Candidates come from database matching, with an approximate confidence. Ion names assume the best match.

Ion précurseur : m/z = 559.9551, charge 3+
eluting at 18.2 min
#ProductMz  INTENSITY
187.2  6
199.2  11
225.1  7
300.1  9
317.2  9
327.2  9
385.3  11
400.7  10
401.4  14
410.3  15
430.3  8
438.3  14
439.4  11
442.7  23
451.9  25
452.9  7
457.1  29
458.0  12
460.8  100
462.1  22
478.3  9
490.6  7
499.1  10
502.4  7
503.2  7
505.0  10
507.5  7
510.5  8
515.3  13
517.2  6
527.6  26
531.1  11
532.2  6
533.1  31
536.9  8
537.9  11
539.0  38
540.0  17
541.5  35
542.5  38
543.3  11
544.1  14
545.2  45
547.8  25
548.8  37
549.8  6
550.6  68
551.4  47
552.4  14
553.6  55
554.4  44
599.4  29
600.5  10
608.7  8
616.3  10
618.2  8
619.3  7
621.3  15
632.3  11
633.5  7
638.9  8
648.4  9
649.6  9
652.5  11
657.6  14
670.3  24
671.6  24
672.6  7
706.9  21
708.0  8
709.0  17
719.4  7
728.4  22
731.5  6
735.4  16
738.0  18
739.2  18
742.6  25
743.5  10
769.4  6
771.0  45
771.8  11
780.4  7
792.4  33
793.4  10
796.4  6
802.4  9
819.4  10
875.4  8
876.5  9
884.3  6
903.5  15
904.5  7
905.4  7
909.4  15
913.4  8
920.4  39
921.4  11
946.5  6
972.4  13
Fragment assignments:
y15 2+: 771.0
y5: 599.4
y14 2+: 742.6
y6: 670.3
y4: 462.1
y13 2+: 706.9
b14 2+: 709.0
b9: 909.4
y12 2+: 657.6
b6-H2O or b11-H2O 2+: 531.1
b13 2+: 652.5
y5 M+1: 600.5
b10 2+: 505.0
b5: 478.3
b12 2+: 608.7
b8: 780.4
y7: 769.4
Interpretation: HGAVLAC(cam)AEVAHSLSR [confident]
PTMs: carbamidomethylation on C7; Molecular formula: C70H116N24O22S; Monoisotopic mass: 1676.8417 Da; Error: +1.1 ppm; Source protein: Tubulin-specific chaperone D (TBCD, A0A9L0T322); Position in protein: 619-634; Protein's organism: Equus caballus; Neutral mass: 1676.843 Da; Stretches of unproven order: A6-A8, S15-R16

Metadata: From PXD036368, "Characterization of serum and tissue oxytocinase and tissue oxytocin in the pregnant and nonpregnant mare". The sample comes from Equus caballus. Digestion was done with trypsin. The mass spectrometer used for acquisition was Orbitrap Fusion. Fragment tolerance: 0.5 m/z.